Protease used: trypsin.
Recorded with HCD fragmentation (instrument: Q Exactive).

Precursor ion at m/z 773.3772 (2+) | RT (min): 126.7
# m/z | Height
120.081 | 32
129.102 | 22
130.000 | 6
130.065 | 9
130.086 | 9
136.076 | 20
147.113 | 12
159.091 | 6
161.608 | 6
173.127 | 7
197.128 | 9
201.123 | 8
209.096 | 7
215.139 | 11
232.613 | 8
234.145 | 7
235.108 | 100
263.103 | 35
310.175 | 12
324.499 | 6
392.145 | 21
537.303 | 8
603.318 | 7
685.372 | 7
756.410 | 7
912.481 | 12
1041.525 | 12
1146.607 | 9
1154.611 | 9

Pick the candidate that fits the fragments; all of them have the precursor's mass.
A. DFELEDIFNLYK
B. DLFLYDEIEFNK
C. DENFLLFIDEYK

Final answer: A, DFELEDIFNLYK. Ion types: b and y; matched: 8 for A, 1 for B and 2 for C.

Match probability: 99%
Fragment annotation: a_2 (235.108); b_2 (263.103); Imm-F (120.081); y_1-H2O (129.102); b_3 (392.145); Imm-Y (136.076); y_8 (1041.525); y_1 (147.113); y_2 (310.175); y_7 (912.481); y_9 (1154.611); y_1-NH3 (130.086); y_4 (537.303)